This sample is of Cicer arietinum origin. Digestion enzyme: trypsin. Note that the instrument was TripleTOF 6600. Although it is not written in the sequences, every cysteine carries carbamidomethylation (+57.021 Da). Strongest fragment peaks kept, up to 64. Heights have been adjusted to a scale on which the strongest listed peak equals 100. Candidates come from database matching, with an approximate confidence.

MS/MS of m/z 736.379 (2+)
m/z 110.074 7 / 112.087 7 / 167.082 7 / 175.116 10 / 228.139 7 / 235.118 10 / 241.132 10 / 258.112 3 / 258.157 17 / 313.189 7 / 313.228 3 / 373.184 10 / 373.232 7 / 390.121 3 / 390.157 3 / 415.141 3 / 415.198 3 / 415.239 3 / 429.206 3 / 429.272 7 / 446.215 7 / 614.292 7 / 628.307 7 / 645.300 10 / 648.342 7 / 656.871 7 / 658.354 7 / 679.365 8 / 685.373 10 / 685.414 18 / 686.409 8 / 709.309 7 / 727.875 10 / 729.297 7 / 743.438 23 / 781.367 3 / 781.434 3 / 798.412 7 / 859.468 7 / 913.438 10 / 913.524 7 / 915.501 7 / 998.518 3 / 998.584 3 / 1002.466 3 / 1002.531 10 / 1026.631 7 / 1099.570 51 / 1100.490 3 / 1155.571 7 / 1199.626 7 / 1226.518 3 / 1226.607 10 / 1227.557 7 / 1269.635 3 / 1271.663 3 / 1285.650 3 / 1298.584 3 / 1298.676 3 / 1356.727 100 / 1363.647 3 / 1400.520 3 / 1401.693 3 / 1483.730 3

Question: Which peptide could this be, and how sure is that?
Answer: DTRPSGDALLEAAR
Confidence: 99%

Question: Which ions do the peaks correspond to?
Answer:
- 1356.727: y13
- 1099.570: y11
- 743.438: y7
- 258.157: int(TR)
- 175.116: y1
- 373.184: b3
- 727.875: precursor-NH3++
- 913.438: b9
- 1002.531: y10
- 1226.607: b12
- 915.501: y9
- 112.087: R-NH3 immonium
- 614.292: b6
- 1155.571: b11
- 429.206: y4-NH3